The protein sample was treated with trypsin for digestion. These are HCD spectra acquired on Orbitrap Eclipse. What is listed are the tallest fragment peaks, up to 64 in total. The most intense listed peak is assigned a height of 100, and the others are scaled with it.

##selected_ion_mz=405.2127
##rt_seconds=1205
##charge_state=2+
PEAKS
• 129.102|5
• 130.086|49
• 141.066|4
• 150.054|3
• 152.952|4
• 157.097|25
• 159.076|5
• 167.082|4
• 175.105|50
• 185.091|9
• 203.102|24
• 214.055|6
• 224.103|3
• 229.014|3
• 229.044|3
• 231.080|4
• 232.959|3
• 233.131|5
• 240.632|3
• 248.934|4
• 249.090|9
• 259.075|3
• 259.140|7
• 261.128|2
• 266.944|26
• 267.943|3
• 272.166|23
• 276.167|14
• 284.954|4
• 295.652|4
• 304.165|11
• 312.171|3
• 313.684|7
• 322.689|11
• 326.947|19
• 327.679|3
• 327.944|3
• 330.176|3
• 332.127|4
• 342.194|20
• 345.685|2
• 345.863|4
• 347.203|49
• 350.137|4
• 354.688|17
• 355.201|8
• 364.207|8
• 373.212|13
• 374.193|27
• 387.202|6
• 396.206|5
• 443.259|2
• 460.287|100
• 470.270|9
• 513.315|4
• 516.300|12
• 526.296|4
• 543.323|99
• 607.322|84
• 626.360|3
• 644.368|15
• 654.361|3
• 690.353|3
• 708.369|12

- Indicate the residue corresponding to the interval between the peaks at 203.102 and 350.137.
  With a residue mass of 147.035, methionine (M) with oxidation matches the gap of 147.035.

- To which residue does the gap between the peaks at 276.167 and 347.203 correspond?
  The gap amounts to 71.036; the matching residue is alanine (A) at residue mass 71.037.

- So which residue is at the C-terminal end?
  R, arginine.

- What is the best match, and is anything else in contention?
  1) TTM(ox)LATR	99%

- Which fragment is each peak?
  460.29,y4
543.32,y5-CH4SO
607.32,y5
175.11,a2
347.20,y3
203.10,b2
272.17,y5-CH4SO++
354.69,y6++
644.37,y6-CH4SO
276.17,y2
373.21,parent-CH4SO++
708.37,y6
322.69,y6-CH4SO++
304.17,y5++
185.09,b2-H2O
249.09,TM(ox) internal
259.14,y2-NH3
396.21,parent-H2O++
233.13,M(ox)L-CO internal
332.13,b3-H2O
295.65,y5-NH3++
231.08,TM(ox)-H2O internal
350.14,b3
330.18,y3-NH3
690.35,y6-H2O
261.13,M(ox)L internal
443.26,y4-NH3
345.69,y6-H2O++

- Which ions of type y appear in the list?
  y2, y3, y4, y5 and y6.

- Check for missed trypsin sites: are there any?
  None.

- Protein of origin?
  Calcium/calmodulin-dependent protein kinase type II subunit beta (CAMK2B, Q13554), residues 306 to 312; it is shared, with other genes numbering 2.

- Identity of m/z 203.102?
  The signal at m/z 203.102 is annotated b2: the first 2 residues (TT), charge 1+.